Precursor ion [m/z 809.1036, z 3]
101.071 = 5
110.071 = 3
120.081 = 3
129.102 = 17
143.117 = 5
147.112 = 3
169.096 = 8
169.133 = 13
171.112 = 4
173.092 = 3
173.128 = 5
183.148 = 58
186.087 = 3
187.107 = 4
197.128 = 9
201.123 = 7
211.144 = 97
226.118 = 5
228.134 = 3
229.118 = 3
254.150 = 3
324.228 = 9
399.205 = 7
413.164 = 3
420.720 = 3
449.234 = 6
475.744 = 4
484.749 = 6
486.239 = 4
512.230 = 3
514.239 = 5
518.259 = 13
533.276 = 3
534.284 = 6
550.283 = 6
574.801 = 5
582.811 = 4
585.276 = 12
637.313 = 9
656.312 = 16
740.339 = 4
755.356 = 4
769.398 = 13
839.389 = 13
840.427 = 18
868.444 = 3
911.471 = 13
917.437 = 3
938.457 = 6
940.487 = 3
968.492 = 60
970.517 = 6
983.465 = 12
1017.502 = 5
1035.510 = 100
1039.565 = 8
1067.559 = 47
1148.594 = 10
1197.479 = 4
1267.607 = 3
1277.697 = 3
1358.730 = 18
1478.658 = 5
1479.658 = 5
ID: TGAFHAAIAAGVPIIPVCVSTTSNK
Match probability: 0.99
Modified residues: none; Chemical formula: C108H177N29O32S; Precursor error: +2.2 ppm; Bonds covered: 18 of 24; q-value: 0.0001; Source protein: 1-acyl-sn-glycerol-3-phosphate acyltransferase (plsC, P26647); Residues: 161-185; Order not shown by the fragments: T1-H5, C18-V19, S23-N24
Fragment annotation:
110.071  immonium H
120.081  immonium F
129.102  y1-H2O
147.112  y1
169.096  int(VS-H2O)
169.133  int(VP-CO)
183.148  int(PI-CO)
187.107  int(VS)
197.128  int(VP)
211.144  int(PI)
228.134  int(AGV)
254.150  int(GVP)
324.228  int(PII)
399.205  int(PVCV)
420.720  b9^2
449.234  y4
475.744  b11-H2O^2
484.749  b11^2
486.239  int(PVCVS)
514.239  b5
518.259  y10^2
534.284  b12^2
550.283  y5
574.801  y11^2
582.811  b13^2
585.276  b6
637.313  y6
656.312  b7
769.398  b8
839.389  y8
840.427  b9
911.471  b10
938.457  y9
968.492  b11
1017.502  y10-H2O
1035.510  y10
1039.565  b22^2
1067.559  b12
1148.594  y11
1277.697  b14
1358.730  y13

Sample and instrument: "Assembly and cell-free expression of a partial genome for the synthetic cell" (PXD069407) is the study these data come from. The sample: material: cell-free expression reaction (PURE system); time: 16 h at 37 °C; extract: tryptic digest. Digestion was done with trypsin. The peptides were measured on Q Exactive.